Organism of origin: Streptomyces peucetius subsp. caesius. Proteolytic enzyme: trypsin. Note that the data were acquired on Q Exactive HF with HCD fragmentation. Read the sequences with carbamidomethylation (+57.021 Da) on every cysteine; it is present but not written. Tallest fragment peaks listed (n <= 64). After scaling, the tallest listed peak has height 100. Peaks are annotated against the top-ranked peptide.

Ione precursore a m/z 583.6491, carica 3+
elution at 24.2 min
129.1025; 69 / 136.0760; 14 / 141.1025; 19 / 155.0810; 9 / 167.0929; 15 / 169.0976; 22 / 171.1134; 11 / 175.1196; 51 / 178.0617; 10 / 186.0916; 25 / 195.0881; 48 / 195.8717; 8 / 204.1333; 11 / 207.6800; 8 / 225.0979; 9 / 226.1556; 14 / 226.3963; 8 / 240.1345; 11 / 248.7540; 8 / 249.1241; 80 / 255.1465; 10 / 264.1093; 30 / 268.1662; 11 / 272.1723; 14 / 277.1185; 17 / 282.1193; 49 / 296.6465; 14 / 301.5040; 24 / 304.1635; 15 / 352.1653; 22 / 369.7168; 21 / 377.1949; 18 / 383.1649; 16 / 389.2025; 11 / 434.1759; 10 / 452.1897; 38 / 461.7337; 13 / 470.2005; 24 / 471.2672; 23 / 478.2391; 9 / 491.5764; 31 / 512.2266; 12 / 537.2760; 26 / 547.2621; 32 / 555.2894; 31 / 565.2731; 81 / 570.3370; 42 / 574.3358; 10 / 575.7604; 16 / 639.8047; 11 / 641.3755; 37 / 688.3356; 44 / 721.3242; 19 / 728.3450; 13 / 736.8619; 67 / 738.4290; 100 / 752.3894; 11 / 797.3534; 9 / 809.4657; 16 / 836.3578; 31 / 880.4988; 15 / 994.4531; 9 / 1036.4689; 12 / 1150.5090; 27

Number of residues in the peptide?
The peptide has 17 residues.

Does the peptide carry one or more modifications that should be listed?
No reportable modification.

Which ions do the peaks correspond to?
  175.1196 y1
  272.1723 y2
  471.2672 y4
  570.3370 y5
  641.3755 y6
  738.4290 y7
  369.7168 y7++
  809.4657 y8
  880.4988 y9
  255.1465 y2-NH3
  461.7337 b9-H2O++
  240.1345 internal-AAP
  268.1662 internal-PAV

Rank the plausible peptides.
QSKPPTTEAAPAVAQPR
Match confidence: 99%
Next best: none close